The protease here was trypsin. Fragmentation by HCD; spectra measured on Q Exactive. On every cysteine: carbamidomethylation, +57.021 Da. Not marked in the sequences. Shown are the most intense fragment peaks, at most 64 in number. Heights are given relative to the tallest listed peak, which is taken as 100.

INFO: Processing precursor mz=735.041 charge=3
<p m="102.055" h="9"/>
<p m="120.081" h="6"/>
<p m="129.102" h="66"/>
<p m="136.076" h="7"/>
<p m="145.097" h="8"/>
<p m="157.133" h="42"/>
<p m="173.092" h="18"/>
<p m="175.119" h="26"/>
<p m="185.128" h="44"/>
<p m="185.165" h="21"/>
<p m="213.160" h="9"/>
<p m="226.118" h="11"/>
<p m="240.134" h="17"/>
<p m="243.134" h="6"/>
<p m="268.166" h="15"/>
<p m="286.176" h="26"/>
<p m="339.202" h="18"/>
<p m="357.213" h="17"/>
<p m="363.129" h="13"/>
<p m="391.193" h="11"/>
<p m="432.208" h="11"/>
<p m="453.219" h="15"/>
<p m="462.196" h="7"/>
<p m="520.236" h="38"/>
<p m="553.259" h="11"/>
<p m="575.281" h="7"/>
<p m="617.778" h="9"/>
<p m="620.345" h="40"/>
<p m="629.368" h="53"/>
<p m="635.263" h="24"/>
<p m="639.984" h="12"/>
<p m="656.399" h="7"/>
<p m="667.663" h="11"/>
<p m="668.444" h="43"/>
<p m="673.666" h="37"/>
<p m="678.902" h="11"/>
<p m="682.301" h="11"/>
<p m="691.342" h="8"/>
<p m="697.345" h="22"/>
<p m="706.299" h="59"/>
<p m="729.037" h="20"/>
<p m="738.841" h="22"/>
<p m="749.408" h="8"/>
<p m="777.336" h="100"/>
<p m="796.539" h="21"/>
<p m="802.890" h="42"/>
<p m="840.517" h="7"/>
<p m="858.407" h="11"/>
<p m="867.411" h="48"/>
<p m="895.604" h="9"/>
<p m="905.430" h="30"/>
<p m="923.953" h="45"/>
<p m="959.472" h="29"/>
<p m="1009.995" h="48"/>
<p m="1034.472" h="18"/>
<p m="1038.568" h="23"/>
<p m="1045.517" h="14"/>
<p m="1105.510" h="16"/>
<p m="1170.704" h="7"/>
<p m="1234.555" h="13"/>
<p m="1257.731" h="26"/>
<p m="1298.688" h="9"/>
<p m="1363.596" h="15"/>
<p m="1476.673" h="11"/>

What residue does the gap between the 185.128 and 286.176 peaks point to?
The difference is 101.048, which corresponds to threonine (T), residue mass 101.048.

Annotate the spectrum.
175.12: y(1)+ +R, 391.19: y(3)+ +SE, 520.24: y(4)+ +E, 635.26: y(5)+ +D, 706.30: y(6)+ +A, 777.34: y(7)+ +A, 905.43: y(8)+ +K, 453.22: y(8)++, 1034.47: y(9)+ +E, 1105.51: y(10)+ +A, 553.26: y(10)++, 1234.56: y(11)+ +E, 617.78: y(11)++, 1363.60: y(12)+ +E, 682.30: y(12)++, 1476.67: y(13)+ +L, 738.84: y(13)++, 802.89: y(14)++ +K, 867.41: y(15)++ +Q[Deamidated], 923.95: y(16)++ +L, 959.47: y(17)++ +A, 639.98: y(17)+++, 1010.00: y(18)++ +T, 673.67: y(18)+++, 1045.52: y(19)++ +A, 697.35: y(19)+++, 185.13: b(2)+ +LA, 286.18: b(3)+ +T, 357.21: b(4)+ +A, 840.52: b(8)+, 1298.69: b(12)+, 749.41: b(14)++ +KA, 858.41: y(15)-H2O++, 268.17: b(3)-H2O+, 339.20: b(4)-H2O+, 157.13: a(2)+, 729.04: precursor-H2O+++, 145.10: AT-CO internal, 173.09: AT internal, 243.13: LQ[Deamidated] internal, 102.06: imm(E)

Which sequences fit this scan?
LATALQ[Deamidated]KLEEAEKAADESER, very high, 99%